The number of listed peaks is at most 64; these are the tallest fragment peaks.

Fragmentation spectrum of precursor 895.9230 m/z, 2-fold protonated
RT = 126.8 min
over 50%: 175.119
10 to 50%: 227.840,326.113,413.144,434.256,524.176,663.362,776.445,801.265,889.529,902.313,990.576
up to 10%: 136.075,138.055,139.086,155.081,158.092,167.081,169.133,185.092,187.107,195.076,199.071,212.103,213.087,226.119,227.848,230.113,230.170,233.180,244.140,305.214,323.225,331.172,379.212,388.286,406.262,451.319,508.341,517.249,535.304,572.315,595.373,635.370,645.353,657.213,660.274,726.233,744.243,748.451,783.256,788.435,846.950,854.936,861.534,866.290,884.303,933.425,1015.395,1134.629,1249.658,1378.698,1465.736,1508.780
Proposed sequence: [TMTpro]-ETQIITGSDESC[Trioxidation]R [highly likely]
Formula: C64[13C]7H120N18[15N]2O31S
Calculated monoisotopic mass: 1789.8325 Da
Error: -0.6 ppm
Share of listed intensity explained: 75%
Bonds covered: 12 of 12
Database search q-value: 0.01
From protein: Claspin (CLSPN, Q9HAW4)
Location: 386-398
Taxon: Homo sapiens
Residues the ladder does not order: none
Interpreted peaks: 158.09 (y1-NH3+), 175.12 (y1+), 212.10 (internal-TQ-H2O), 230.11 (internal-TQ), 305.21 (cleaved tag), 326.11 (y2+), 406.26 (a1+), 413.14 (y3+), 434.26 (b1+), 524.18 (y4-H2O+), 535.30 (b2+), 635.37 (a3+), 645.35 (b3-H2O+), 657.21 (y5+), 663.36 (b3+), 726.23 (y6-H2O+), 744.24 (y6+), 748.45 (a4+), 776.45 (b4+), 783.26 (y7-H2O+), 801.27 (y7+), 861.53 (a5+), 884.30 (y8-H2O+), 889.53 (b5+), 902.31 (y8+), 990.58 (b6+), 1015.40 (y9+), 1134.63 (b8+), 1249.66 (b9+), 1378.70 (b10+), 1465.74 (b11+)

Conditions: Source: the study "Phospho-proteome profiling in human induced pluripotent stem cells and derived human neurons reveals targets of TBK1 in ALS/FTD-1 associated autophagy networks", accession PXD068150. Species: Homo sapiens. Experimental condition: method: TMTpro 18-plex, Orbitrap HCD MS2. Digested with trypsin. The method of fragmentation was HCD.